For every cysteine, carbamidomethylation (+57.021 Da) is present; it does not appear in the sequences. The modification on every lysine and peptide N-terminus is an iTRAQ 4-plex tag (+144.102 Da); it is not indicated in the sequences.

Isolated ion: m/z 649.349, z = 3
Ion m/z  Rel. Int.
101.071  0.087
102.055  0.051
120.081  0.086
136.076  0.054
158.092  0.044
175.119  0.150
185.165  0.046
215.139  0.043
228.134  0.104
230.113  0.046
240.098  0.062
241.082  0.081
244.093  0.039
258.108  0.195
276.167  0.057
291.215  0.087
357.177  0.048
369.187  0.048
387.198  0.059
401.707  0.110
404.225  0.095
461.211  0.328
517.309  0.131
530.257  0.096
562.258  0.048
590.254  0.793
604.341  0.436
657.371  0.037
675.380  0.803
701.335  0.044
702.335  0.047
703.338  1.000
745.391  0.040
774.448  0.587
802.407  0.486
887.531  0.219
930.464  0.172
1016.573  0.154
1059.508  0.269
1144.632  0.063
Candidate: SNDEIVQELVASIQTR (near certain)
Formula: C79[13C]3H140N23[15N]O30; Explained intensity: 89%; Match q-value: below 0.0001; Source protein: Dynein, axonemal, heavy chain 6 (Dnah6, E9Q0B6); Residues: 3839-3854; Residues whose order the peaks leave open: S1-D3
Annotated peaks: 101.07 (Imm-Q); 102.06 (Imm-E); 158.09 (y1-NH3); 175.12 (y1); 228.13 (int(VQ)); 230.11 (int(QT)); 240.10 (int(QE-H2O)); 258.11 (int(QE)); 276.17 (y2); 357.18 (int(VQE)); 387.20 (y3-NH3); 404.23 (y3); 461.21 (b3); 517.31 (y4); 562.26 (a4); 590.25 (b4); 604.34 (y5); 657.37 (y6-H2O); 675.38 (y6); 703.34 (b5); 774.45 (y7); 802.41 (b6); 887.53 (y8); 930.46 (b7); 1016.57 (y9); 1059.51 (b8); 1144.63 (y10)

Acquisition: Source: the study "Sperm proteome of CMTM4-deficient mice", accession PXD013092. The sample was obtained from Mus musculus. Experimental condition: material: sperm; itraq mix: Cmtm4 knockout and wild type. The enzyme used for digestion was trypsin. Run on Q Exactive.